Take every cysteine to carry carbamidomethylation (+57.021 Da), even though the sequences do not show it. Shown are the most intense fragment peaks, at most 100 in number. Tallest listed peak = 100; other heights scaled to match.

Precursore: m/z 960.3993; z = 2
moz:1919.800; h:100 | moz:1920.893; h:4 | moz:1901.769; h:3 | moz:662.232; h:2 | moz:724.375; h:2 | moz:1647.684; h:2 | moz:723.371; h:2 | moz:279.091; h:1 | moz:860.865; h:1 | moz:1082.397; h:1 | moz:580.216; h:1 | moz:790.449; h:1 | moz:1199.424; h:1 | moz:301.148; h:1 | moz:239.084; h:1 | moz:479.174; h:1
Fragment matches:
ion	m/z
y6	723.371
y14	1647.684
b10	1082.397
b6-H2O	662.232
parent	1919.800
Best hit: NSAYDEEAMADYKEGAR [60%]

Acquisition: Digestion enzyme: trypsin.